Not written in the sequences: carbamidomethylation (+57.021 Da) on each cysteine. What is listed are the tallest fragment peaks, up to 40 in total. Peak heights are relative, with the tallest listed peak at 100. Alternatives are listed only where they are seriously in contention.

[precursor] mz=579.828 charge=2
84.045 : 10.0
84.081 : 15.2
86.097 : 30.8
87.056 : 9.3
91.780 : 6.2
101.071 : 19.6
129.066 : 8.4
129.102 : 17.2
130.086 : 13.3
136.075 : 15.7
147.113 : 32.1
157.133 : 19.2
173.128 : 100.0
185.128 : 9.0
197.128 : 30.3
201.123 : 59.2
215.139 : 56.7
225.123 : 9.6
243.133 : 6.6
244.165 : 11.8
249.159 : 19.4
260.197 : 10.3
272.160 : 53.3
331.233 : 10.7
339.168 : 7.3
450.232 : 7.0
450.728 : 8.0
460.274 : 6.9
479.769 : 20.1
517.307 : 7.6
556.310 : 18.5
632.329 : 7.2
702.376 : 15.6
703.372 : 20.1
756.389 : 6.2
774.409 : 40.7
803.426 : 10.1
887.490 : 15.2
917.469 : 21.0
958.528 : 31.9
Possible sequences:
#1 TVAIAADRVDK (0.99)
Modified residues: none; Intensity explained: 62%; Backbone bonds with an ion: 7 of 10; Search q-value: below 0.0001; Observed mass: 1157.641 Da; Order not shown by the fragments: T1-V2, R8-D10
Fragment annotation: 173.13: a2 | 201.12: b2 | 272.16: b3 | 774.41: y7 | 147.11: y1 | 958.53: y9 | 86.10: immonium L/I | 479.77: y9(2+) | 703.37: y6 | 157.13: int AI-CO | 129.10: y1-H2O | 887.49: y8 | 84.08: immonium K-NH3 | 130.09: y1-NH3 | 244.17: a3 | 185.13: int AI | 517.31: y4 | 632.33: y5
Probable co-eluting peptide: EINTNQEALK [z=2] - 243.13: b2 | 260.20: y2 | 331.23: y3 | 460.27: y4 | 702.38: y6 | 803.43: y7 | 917.47: y8

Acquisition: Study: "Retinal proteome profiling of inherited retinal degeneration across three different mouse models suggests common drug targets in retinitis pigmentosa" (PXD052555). This one is from Mus musculus. Conditions of this sample: material: retina; genotype: wild type; health: healthy; time: postnatal day 38; setting: dark rearing to postnatal day 28, then cyclic light rearing for 9 days; sex: female. Protein digestion was performed with trypsin. Spectra from Q Exactive, fragmentation method HCD.